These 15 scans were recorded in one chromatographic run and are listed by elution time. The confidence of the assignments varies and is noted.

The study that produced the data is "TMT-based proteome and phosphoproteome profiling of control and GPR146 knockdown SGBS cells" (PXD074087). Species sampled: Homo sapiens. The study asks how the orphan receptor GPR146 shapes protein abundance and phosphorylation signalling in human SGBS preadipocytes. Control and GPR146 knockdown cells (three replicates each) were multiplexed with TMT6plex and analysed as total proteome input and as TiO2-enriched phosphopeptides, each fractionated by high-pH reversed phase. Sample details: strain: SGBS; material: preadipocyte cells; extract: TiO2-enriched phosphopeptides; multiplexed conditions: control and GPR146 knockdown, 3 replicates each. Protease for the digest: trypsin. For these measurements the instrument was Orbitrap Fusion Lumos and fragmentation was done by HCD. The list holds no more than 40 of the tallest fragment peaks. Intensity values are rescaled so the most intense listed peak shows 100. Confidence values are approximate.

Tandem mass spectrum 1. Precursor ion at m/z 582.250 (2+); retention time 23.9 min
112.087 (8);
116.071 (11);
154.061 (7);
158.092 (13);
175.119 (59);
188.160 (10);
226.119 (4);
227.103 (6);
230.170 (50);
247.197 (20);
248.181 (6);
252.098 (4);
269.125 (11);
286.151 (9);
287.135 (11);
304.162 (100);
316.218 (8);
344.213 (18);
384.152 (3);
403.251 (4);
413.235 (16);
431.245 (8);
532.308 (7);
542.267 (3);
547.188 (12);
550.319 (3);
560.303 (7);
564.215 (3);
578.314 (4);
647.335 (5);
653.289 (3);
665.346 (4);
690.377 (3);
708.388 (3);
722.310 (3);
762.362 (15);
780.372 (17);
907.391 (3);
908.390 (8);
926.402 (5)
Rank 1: [TMT6plex]-NSFS[Phospho]DER, probability 0.50; else [TMT6plex]-NS[Phospho]FSDER, probability 0.45
Too few site-determining ions to place the modification firmly.
Fragment assignments (top candidate): 175.119 (y1), 304.162 (y2), 344.213 (b1), 431.245 (b2), 578.314 (b3), 158.092 (y1-NH3), 286.151 (y2-H2O), 287.135 (y2-NH3), 722.310 (y6-H3PO4), 413.235 (b2-H2O), 560.303 (b3-H2O), 647.335 (b4-H3PO4), 762.362 (b5-H3PO4), 316.218 (a1), 403.251 (a2), 550.319 (a3), 112.087 (immonium R-NH3), 230.170 (cleaved tag)

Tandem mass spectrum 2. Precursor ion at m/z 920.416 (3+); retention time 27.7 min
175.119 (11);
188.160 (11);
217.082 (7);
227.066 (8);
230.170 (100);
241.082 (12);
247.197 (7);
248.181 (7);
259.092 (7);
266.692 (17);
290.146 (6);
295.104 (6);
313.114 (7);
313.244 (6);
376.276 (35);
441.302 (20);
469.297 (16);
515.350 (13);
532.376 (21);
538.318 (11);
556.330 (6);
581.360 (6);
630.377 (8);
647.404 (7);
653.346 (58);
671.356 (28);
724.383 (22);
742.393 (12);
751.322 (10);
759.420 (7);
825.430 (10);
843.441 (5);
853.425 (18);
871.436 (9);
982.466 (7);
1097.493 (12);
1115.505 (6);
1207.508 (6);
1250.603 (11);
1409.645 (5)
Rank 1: [TMT6plex]-LS[Phospho]TLLNHNNDT[Phospho]EEEERLWR picked at isotope +1, probability 0.20; else [TMT6plex]-LS[Phospho]TLLNHN[Deamidated]NDT[Phospho]EEEERLWR, probability 0.15; else [TMT6plex]-LS[Phospho]TLLN[Deamidated]HNNDT[Phospho]EEEERLWR, probability 0.10; else [TMT6plex]-LS[Phospho]TLLNHNN[Deamidated]DT[Phospho]EEEERLWR, probability 0.10
Deamidation and a 13C precursor both add about 1 Da.
Fragment assignments (top candidate): 175.119 (y1), 630.377 (y4), 759.420 (y5), 724.383 (b4), 742.393 (y5-NH3), 871.436 (y6-NH3), 230.170 (cleaved tag)

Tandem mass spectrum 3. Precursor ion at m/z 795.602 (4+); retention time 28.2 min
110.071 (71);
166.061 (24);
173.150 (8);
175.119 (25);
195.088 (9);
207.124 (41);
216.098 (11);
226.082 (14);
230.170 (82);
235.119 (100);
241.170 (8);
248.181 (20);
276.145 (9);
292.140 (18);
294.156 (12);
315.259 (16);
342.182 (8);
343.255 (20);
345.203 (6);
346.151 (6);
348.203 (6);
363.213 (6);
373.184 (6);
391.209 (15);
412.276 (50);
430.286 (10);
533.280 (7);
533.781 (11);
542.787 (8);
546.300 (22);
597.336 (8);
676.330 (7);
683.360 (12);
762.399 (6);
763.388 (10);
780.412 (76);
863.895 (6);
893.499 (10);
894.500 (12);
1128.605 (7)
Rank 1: [TMT6plex]-LS[Phospho]PERSS[Phospho]DSESNENEPHLPHGVSQR picked at isotope +2, probability 0.15; else [TMT6plex]-LS[Phospho]PERSSDS[Phospho]ESNENEPHLPHGVSQR picked at isotope +2, probability 0.15; else [TMT6plex]-LS[Phospho]PERS[Phospho]SDSESNENEPHLPHGVSQR picked at isotope +2, probability 0.15; else [TMT6plex]-LS[Phospho]PERSSDSES[Phospho]NENEPHLPHGVSQR picked at isotope +2, probability 0.15
Too few site-determining ions to place the modification firmly.
Fragment assignments (top candidate): 175.119 (y1), 546.300 (y5), 683.360 (y6), 342.182 (y6(2+)), 780.412 (y7), 893.499 (y8), 343.255 (b1), 373.184 (y3-NH3), 762.399 (y7-H2O), 763.388 (y7-NH3), 412.276 (b2-H3PO4), 315.259 (a1), 195.088 (internal HG), 207.124 (internal PH-CO), 216.098 (internal SQ), 235.119 (internal PH), 292.140 (internal PHG), 294.156 (internal HGV), 348.203 (internal PHL), 391.209 (internal PHGV), 110.071 (immonium H), 230.170 (cleaved tag), 894.500 (y8+i)

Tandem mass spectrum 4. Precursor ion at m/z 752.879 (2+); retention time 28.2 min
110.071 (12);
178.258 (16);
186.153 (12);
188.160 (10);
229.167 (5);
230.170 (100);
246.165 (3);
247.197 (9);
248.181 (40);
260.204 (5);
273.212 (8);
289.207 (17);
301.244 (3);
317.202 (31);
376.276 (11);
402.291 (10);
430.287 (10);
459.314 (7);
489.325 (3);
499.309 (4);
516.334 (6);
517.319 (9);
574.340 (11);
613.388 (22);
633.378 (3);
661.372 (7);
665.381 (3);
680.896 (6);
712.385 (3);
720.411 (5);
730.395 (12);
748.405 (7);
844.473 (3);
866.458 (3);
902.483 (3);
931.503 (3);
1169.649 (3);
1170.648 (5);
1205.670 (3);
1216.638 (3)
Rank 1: [TMT6plex]-SLSGSS[Phospho]PGM[Oxidation]K[TMT6plex], probability 0.98
Fragment assignments: 376.276 (y1), 317.202 (b1), 430.287 (b2), 517.319 (b3), 574.340 (b4), 661.372 (b5), 459.314 (y2-CH4SO), 516.334 (y3-CH4SO), 613.388 (y4-CH4SO), 499.309 (b3-H2O), 730.395 (b6-H3PO4), 289.207 (a1), 402.291 (a2), 489.325 (a3), 633.378 (a5), 230.170 (cleaved tag)

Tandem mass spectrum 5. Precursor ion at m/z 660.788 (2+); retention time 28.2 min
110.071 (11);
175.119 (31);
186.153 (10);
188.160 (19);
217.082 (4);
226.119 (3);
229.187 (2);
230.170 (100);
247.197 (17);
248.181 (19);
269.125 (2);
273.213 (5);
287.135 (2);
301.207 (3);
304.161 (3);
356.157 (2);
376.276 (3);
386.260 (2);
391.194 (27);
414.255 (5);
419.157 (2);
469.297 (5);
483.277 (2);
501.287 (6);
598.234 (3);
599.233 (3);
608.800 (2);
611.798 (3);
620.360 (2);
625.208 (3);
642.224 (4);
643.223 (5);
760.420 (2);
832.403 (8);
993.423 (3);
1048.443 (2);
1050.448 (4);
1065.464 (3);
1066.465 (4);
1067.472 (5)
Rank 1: [TMT6plex]-PSSFS[Phospho]DSER, probability 0.90; else [TMT6plex]-PSS[Phospho]FSDSER, probability 0.05
Too few site-determining ions to place the modification firmly.
Fragment assignments (top candidate): 175.119 (y1), 304.161 (y2), 391.194 (y3), 414.255 (b2), 501.287 (b3), 287.135 (y2-NH3), 483.277 (b3-H2O), 832.403 (b6-H3PO4), 386.260 (a2), 611.798 (p-H3PO4(2+)), 230.170 (cleaved tag)

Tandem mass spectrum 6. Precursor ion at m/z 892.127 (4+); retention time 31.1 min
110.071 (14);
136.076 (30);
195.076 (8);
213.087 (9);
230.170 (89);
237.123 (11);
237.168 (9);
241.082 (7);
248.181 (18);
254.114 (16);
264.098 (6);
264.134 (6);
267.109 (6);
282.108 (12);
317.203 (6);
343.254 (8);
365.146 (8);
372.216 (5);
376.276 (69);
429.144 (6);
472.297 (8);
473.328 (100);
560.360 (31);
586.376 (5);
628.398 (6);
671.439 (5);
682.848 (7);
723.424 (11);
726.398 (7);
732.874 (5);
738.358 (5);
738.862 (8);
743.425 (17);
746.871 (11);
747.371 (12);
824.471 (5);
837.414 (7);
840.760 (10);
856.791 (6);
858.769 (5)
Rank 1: [TMT6plex]-IERDS[Phospho]REHEEPT[Phospho]TS[Phospho]EM[Oxidation]AEETYSPK[TMT6plex], probability 0.30; else [TMT6plex]-IERDS[Phospho]REHEEPTT[Phospho]S[Phospho]EM[Oxidation]AEETYSPK[TMT6plex], probability 0.30; else [TMT6plex]-IERDS[Phospho]REHEEPT[Phospho]T[Phospho]SEM[Oxidation]AEETYSPK[TMT6plex], probability 0.20
Too few site-determining ions to place the modification firmly.
Fragment assignments (top candidate): 376.276 (y1), 473.328 (y2), 237.168 (y2(2+)), 560.360 (y3), 723.424 (y4), 824.471 (y5), 343.254 (b1), 472.297 (b2), 628.398 (b3), 743.425 (b4), 372.216 (b4(2+)), 726.398 (b4-NH3), 746.871 (b10-H3PO4(2+)), 267.109 (internal EH), 110.071 (immonium H), 136.076 (immonium Y), 230.170 (cleaved tag), 747.371 (b10-H3PO4(2+)+i)

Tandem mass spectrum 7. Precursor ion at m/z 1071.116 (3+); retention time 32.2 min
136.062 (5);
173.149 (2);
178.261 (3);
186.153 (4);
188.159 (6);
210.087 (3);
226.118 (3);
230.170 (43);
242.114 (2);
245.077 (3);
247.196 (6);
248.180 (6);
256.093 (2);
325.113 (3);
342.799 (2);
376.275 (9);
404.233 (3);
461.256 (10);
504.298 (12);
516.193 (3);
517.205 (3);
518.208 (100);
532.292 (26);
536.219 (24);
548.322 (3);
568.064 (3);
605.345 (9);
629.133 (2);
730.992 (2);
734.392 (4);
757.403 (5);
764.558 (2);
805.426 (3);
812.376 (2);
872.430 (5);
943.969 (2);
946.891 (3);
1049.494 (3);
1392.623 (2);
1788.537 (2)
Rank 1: [TMT6plex]-SSGAPQDS[Phospho]DSSATC[Carbamidomethyl]SADEVDEAEGGDK[TMT6plex] picked at isotope +1, probability 0.30; else [TMT6plex]-SSGAPQDSDS[Phospho]SATC[Carbamidomethyl]SADEVDEAEGGDK[TMT6plex] picked at isotope +1, probability 0.20; else [TMT6plex]-SSGAPQDSDSS[Phospho]ATC[Carbamidomethyl]SADEVDEAEGGDK[TMT6plex] picked at isotope +1, probability 0.15; else [TMT6plex]-SSGAPQDSDSSATC[Carbamidomethyl]S[Phospho]ADEVDEAEGGDK[TMT6plex] picked at isotope +1, probability 0.15
Too few site-determining ions to place the modification firmly.
Fragment assignments (top candidate): 376.275 (y1), 548.322 (y3), 605.345 (y4), 734.392 (y5), 805.426 (y6), 1049.494 (y8), 1392.623 (y11), 404.233 (b2), 461.256 (b3), 532.292 (b4), 757.403 (b6), 872.430 (b7), 504.298 (a4), 226.118 (internal GAP), 230.170 (cleaved tag)

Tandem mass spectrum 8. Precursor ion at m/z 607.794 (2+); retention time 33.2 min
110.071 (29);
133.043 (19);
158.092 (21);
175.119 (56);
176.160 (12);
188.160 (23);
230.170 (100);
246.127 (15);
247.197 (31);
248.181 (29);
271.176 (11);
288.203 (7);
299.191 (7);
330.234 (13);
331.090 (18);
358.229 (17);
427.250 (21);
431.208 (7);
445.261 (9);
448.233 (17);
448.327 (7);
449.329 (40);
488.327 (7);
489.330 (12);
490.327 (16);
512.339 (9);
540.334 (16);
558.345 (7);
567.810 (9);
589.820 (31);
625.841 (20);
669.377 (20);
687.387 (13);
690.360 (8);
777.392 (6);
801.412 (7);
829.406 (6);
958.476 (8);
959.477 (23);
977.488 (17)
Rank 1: [TMT6plex]-QS[Phospho]LEC[Carbamidomethyl]LR, probability 0.99
Fragment assignments: 175.119 (y1), 288.203 (y2), 448.233 (y3), 690.360 (y5), 358.229 (b1), 158.092 (y1-NH3), 271.176 (y2-NH3), 431.208 (y3-NH3), 427.250 (b2-H3PO4), 540.334 (b3-H3PO4), 669.377 (b4-H3PO4), 829.406 (b5-H3PO4), 330.234 (a1), 133.043 (immonium C(cam)), 230.170 (cleaved tag)

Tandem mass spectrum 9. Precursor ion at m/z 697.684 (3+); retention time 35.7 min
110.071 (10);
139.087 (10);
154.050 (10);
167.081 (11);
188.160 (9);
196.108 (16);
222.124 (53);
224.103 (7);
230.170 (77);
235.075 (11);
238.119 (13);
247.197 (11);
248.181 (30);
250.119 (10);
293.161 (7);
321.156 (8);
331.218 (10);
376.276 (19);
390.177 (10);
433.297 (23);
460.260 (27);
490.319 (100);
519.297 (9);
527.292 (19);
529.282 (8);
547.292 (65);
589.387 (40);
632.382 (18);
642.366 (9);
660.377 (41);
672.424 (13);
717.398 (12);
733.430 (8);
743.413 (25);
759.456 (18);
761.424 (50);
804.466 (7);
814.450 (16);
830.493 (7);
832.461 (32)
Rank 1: [TMT6plex]-TESITATS[Phospho]PASM[Oxidation]VGGK[TMT6plex], probability 0.85; else [TMT6plex]-TESITAT[Phospho]SPASM[Oxidation]VGGK[TMT6plex], probability 0.05
Too few site-determining ions to place the modification firmly.
Fragment assignments (top candidate): 376.276 (y1), 433.297 (y2), 490.319 (y3), 589.387 (y4), 331.218 (b1), 460.260 (b2), 547.292 (b3), 660.377 (b4), 761.424 (b5), 832.461 (b6), 672.424 (y5-CH4SO), 759.456 (y6-CH4SO), 830.493 (y7-CH4SO), 529.282 (b3-H2O), 642.366 (b4-H2O), 743.413 (b5-H2O), 814.450 (b6-H2O), 519.297 (a3), 632.382 (a4), 733.430 (a5), 804.466 (a6), 235.075 (internal SM[Oxidation]), 230.170 (cleaved tag)

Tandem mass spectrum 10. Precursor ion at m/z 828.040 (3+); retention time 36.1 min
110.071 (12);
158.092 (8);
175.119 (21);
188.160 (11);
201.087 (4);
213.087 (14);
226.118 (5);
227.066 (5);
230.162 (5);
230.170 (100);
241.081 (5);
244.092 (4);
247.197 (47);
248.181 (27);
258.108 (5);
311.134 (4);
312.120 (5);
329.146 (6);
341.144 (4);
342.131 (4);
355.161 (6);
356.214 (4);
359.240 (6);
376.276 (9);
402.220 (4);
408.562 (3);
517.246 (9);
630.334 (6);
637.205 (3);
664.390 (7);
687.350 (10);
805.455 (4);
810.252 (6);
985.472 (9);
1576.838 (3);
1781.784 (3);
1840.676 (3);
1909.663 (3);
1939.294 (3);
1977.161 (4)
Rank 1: [TMT6plex]-GDDLGAQDGVSS[Phospho]PAAS[Phospho]PGHVVR picked at isotope +1, probability 0.60; else [TMT6plex]-GDDLGAQDGVS[Phospho]SPAAS[Phospho]PGHVVR picked at isotope +1, probability 0.20; else [TMT6plex]-GDDLGAQDGVS[Phospho]S[Phospho]PAASPGHVVR picked at isotope +1, probability 0.05
Too few site-determining ions to place the modification firmly.
Fragment assignments (top candidate): 175.119 (y1), 664.390 (y6), 402.220 (b2), 517.246 (b3), 630.334 (b4), 687.350 (b5), 158.092 (y1-NH3), 110.071 (immonium H), 230.170 (cleaved tag)

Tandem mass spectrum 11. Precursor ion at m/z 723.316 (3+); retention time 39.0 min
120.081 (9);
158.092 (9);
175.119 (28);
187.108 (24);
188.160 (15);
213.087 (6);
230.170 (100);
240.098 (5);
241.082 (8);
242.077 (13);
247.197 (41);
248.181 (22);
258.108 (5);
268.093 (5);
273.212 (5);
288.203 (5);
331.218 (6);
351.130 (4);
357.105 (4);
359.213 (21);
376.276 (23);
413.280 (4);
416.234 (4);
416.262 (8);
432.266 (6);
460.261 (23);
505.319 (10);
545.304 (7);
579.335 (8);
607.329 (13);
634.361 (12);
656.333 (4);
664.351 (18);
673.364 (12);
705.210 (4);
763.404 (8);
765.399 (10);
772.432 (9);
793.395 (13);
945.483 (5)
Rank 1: [TMT6plex]-ETFGEM[Oxidation]S[Phospho]DGDVQEQLR picked at isotope +2, probability 0.99
Fragment assignments: 175.119 (y1), 288.203 (y2), 416.262 (y3), 545.304 (y4), 673.364 (y5), 772.432 (y6), 359.213 (b1), 460.261 (b2), 607.329 (b3), 664.351 (b4), 793.395 (b5), 158.092 (y1-NH3), 656.333 (y5-NH3), 331.218 (a1), 432.266 (a2), 579.335 (a3), 765.399 (a5), 120.081 (immonium F), 230.170 (cleaved tag)

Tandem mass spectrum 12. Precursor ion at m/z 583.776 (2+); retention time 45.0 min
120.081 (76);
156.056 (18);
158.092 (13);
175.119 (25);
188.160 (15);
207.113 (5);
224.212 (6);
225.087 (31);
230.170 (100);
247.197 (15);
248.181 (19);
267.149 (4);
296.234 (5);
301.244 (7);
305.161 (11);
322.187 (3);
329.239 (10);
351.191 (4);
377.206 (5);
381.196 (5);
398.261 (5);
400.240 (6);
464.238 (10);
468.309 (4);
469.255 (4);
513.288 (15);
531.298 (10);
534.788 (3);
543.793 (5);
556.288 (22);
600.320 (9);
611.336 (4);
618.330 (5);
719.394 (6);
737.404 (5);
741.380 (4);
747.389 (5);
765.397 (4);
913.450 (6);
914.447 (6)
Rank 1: [TMT6plex]-VS[Phospho]DSFFR, probability 0.98
Fragment assignments: 175.119 (y1), 322.187 (y2), 469.255 (y3), 556.288 (y4), 329.239 (b1), 158.092 (y1-NH3), 305.161 (y2-NH3), 398.261 (b2-H3PO4), 513.288 (b3-H3PO4), 600.320 (b4-H3PO4), 747.389 (b5-H3PO4), 301.244 (a1), 534.788 (p-H3PO4(2+)), 120.081 (immonium F), 230.170 (cleaved tag)

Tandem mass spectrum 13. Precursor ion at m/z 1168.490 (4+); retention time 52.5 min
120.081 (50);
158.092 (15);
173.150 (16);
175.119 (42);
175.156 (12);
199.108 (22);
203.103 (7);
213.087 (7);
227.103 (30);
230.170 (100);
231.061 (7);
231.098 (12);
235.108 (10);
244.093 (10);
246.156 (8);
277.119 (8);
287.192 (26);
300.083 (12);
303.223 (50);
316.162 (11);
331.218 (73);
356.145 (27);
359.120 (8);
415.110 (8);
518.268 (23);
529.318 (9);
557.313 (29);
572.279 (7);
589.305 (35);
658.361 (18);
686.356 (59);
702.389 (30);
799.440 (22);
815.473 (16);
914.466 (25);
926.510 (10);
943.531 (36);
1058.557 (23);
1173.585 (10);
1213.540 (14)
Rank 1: [TMT6plex]-TPEELDDS[Phospho]DFETEDFDVRS[Phospho]RTS[Phospho]VQTEDDQLIAGQSAR, probability 0.15; else [TMT6plex]-TPEELDDS[Phospho]DFETEDFDVRSRT[Phospho]S[Phospho]VQTEDDQLIAGQSAR, probability 0.05; else [TMT6plex]-TPEELDDS[Phospho]DFET[Phospho]EDFDVRSRTS[Phospho]VQTEDDQLIAGQSAR, probability 0.05; else [TMT6plex]-TPEELDDS[Phospho]DFETEDFDVRSRTS[Phospho]VQT[Phospho]EDDQLIAGQSAR, probability 0.05
Too few site-determining ions to place the modification firmly.
Fragment assignments (top candidate): 175.119 (y1), 246.156 (y2), 518.268 (y5), 589.305 (y6), 702.389 (y7), 815.473 (y8), 943.531 (y9), 1058.557 (y10), 1173.585 (y11), 331.218 (b1), 557.313 (b3), 686.356 (b4), 799.440 (b5), 914.466 (b6), 158.092 (y1-NH3), 316.162 (y3-NH3), 572.279 (y6-NH3), 926.510 (y9-NH3), 1213.540 (b9-H3PO4), 303.223 (a1), 529.318 (a3), 658.361 (a4), 199.108 (internal PE-CO), 203.103 (internal ET-CO), 213.087 (internal ET-H2O), 227.103 (internal PE), 231.061 (internal DD), 231.098 (internal ET), 244.093 (internal DQ), 277.119 (internal FE), 356.145 (internal PEE), 359.120 (internal DDQ), 120.081 (immonium F), 230.170 (cleaved tag)

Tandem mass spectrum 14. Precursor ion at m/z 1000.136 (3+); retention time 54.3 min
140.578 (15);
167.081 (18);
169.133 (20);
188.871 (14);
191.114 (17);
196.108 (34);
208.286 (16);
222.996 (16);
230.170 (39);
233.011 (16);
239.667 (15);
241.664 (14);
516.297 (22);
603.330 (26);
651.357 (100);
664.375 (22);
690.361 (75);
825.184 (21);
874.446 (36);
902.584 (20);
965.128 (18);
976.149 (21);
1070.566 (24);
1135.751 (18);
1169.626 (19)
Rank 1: [TMT6plex]-AGGTSSPSPVVFTVGS[Phospho]PPSGST[Phospho]PPQGPR picked at isotope +1, probability 0.30; else [TMT6plex]-AGGTSSPSPVVFTVGS[Phospho]PPSGS[Phospho]TPPQGPR picked at isotope +1, probability 0.10; else [TMT6plex]-AGGTSSPSPVVFTVGSPPS[Phospho]GST[Phospho]PPQGPR picked at isotope +1, probability 0.10; else [TMT6plex]-AGGTSSPSPVVFTVGSPPSGS[Phospho]T[Phospho]PPQGPR picked at isotope +1, probability 0.10
Too few site-determining ions to place the modification firmly.
Fragment assignments (top candidate): 651.357 (y6), 516.297 (b4), 603.330 (b5), 690.361 (b6), 874.446 (b8), 1070.566 (b10), 1169.626 (b11), 230.170 (cleaved tag)

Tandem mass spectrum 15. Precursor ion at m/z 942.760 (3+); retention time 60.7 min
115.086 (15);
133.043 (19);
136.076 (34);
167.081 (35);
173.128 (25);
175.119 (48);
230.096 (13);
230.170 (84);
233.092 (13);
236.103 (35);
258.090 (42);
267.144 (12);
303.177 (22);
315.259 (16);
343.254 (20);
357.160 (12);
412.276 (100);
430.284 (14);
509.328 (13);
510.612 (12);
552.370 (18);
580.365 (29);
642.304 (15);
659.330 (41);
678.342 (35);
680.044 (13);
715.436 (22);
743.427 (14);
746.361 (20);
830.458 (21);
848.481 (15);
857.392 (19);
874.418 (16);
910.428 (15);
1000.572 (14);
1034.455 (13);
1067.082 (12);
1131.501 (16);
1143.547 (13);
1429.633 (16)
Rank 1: [TMT6plex]-LS[Phospho]PAYSLGSLTGAS[Phospho]PC[Carbamidomethyl]QSPC[Carbamidomethyl]VQR picked at isotope +1, probability 0.90; else [TMT6plex]-LS[Phospho]PAYSLGSLT[Phospho]GASPC[Carbamidomethyl]QSPC[Carbamidomethyl]VQR picked at isotope +1, probability 0.05
Too few site-determining ions to place the modification firmly.
Fragment assignments (top candidate): 175.119 (y1), 303.177 (y2), 659.330 (y5), 746.361 (y6), 874.418 (y7), 1034.455 (y8), 1131.501 (y9), 343.254 (b1), 678.342 (b4), 642.304 (y5-NH3), 857.392 (y7-NH3), 1429.633 (y13-H3PO4), 412.276 (b2-H3PO4), 509.328 (b3-H3PO4), 580.365 (b4-H3PO4), 743.427 (b5-H3PO4), 830.458 (b6-H3PO4), 910.428 (b6-H2O), 1000.572 (b8-H3PO4), 315.259 (a1), 230.096 (internal PC[Carbamidomethyl]-CO), 258.090 (internal PC[Carbamidomethyl]), 357.160 (internal PC[Carbamidomethyl]V), 133.043 (immonium C(cam)), 136.076 (immonium Y), 230.170 (cleaved tag)